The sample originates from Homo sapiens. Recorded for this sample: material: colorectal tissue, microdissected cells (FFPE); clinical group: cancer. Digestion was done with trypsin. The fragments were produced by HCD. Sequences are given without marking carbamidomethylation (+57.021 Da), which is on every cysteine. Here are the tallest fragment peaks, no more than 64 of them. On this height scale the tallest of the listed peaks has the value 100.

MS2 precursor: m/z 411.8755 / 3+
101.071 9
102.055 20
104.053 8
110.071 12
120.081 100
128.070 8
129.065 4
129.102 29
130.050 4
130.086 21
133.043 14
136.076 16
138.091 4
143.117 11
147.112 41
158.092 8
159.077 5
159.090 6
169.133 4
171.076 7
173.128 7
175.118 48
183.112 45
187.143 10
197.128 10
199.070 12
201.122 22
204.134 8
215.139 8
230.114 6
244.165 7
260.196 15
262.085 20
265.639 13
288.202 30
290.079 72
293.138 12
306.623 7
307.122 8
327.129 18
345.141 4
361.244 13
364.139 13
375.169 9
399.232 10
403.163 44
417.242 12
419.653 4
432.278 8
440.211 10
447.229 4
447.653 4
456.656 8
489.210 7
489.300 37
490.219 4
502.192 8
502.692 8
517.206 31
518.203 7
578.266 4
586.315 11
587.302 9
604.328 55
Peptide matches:
  CEININ[Deamidated]GATLK (confidence 0.99)
Modifications: deamidation on N6; Molecular formula: C51H88N14O19S; Precursor error: -2.0 ppm; Share of listed intensity explained: 45%; Backbone bonds with an ion: 9 of 10; Precursor neutral mass: 1232.605 Da; Residues whose order the peaks leave open: C1-E2
Identified fragments: imm. E (102.055) | y1-H2O (129.102) | y1-NH3 (130.086) | a1 (133.043) | y1 (147.112) | int(GAT) (230.114) | y2 (260.196) | a2 (262.085) | b2 (290.079) | int(N[Deamidated]GAT) (345.141) | y3 (361.244) | a3 (375.169) | b3 (403.163) | y4 (432.278) | a4 (489.210) | y5 (489.300) | b4 (517.206) | y6-H2O (586.315) | y6-NH3 (587.302) | y6 (604.328)